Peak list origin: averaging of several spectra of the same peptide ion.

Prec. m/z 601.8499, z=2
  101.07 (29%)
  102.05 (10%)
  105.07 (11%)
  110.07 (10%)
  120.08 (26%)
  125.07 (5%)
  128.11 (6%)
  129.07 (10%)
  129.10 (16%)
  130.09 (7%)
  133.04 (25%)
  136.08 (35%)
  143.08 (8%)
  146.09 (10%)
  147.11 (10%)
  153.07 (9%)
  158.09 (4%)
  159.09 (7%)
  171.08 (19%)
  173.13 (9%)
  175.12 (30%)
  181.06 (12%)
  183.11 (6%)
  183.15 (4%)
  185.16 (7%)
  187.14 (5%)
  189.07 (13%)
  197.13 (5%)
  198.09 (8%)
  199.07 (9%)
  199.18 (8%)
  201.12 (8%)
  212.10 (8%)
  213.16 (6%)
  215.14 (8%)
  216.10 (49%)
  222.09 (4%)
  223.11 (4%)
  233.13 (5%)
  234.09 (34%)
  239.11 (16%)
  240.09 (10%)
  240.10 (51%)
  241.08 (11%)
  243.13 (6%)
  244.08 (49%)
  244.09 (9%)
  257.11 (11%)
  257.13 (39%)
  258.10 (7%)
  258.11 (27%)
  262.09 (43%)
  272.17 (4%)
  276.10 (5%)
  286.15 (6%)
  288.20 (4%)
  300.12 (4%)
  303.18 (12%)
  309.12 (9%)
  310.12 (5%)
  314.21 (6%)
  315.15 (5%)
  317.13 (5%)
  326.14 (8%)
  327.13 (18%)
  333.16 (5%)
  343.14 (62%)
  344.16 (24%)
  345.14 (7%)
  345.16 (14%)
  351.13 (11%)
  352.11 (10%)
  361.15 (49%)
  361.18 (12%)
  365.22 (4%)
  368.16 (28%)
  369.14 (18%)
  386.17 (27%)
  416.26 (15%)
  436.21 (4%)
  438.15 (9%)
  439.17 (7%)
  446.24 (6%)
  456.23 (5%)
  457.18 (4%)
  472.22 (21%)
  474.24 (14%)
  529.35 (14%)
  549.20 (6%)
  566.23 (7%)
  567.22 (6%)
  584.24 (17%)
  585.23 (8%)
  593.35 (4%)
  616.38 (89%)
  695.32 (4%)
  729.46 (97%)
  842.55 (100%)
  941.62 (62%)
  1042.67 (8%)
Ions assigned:
175.12	y1+
303.18	y2+
416.26	y3+
529.35	y4+
616.38	y5+
729.46	y6+
842.55	y7+
941.62	y8+
1042.67	y9+
262.09	b2+
361.15	b3+
474.24	b4+
158.09	y1-NH3+
286.15	y2-NH3+
244.08	b2-H2O+
343.14	b3-H2O+
456.23	b4-H2O+
133.04	a1+
234.09	a2+
333.16	a3+
446.24	a4+
173.13	internal TV-CO
183.11	internal TV-H2O
185.16	internal VL-CO
201.12	internal TV
213.16	internal VL
314.21	internal TVL
101.07	imm(Q)
Candidates, best first:
#1 C[Carbamidomethyl]TVLLSLIQR	confident, 99%
PTMs: carbamidomethylation on C1
Chemical formula: C52H95N15O15S
Bond coverage: 9 of 9
From protein: Calpain-12 (CAPN12, Q6ZSI9)
Protein positions: 424-433

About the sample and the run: The sample originates from Homo sapiens. The peptide ions were fragmented by HCD.